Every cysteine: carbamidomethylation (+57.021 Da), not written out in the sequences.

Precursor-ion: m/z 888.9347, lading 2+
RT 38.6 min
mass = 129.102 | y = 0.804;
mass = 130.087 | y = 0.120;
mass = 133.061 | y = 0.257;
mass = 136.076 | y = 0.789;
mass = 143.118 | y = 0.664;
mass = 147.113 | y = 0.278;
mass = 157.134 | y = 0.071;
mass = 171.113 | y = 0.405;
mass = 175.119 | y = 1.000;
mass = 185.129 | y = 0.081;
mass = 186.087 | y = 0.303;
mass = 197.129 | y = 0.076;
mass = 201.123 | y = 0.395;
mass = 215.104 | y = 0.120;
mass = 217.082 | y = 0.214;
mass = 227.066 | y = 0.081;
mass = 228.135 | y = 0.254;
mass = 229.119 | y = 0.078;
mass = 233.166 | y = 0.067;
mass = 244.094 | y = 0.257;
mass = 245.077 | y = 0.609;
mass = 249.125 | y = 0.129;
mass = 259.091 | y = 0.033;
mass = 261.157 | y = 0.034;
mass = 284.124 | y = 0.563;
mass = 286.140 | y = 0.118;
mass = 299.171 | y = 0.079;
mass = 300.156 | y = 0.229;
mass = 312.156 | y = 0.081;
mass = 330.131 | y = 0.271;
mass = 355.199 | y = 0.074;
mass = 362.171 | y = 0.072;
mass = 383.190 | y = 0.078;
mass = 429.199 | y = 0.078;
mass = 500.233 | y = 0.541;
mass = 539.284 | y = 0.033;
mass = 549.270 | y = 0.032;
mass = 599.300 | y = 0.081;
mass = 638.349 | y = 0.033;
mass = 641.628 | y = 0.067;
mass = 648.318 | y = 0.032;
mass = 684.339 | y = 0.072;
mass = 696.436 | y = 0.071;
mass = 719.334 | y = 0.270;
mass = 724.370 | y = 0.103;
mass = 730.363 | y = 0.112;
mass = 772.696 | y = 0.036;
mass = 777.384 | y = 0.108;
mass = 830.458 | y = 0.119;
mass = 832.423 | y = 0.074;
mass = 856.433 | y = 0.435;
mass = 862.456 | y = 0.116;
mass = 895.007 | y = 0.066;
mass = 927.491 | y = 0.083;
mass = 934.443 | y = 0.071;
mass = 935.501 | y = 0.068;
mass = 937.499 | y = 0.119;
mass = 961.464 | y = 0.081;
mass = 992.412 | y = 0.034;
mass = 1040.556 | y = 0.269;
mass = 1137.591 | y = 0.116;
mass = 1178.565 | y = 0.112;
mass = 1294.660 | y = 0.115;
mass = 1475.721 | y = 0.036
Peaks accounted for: 133.061 -> y1 | 143.118 -> a2 | 171.113 -> b2 | 244.094 -> y2-H2O | 245.077 -> y2-NH3 | 299.171 -> ALN internal | 300.156 -> b3 | 330.131 -> EEA internal | 362.171 -> FVD internal | 429.199 -> b4 | 500.233 -> b5 | 599.300 -> b6 | 730.363 -> y13-H2O++ | 856.433 -> b8 | 927.491 -> b9 | 1040.556 -> b10 | 1137.591 -> b11-NH3 | 1178.565 -> y10
Assignment: AVEEAVKEALNFVDEN
Est. probability: 99%
PTMs: none; Chemical formula: C77H121N19O29; Calculated mass: 1775.8578 Da; Explained intensity: 38%; Bonds covered: 9 of 15; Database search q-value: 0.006; Source protein: Glucose-regulated protein 78 (LMXM_28_1200, E9AZT9); Residues: 599-614; Termini: one end was not made by the enzyme

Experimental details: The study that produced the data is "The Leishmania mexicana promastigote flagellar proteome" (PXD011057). Sample: Leishmania mexicana MHOM/GT/2001/U1103. Sample details: run type: fraction series; time: promastigote stage; material: deflagellated cell bodies; extract: detergent-soluble (1% octylglucoside supernatant); fraction: gel slice 3. Digestion was done with trypsin. Instrument | Q Exactive.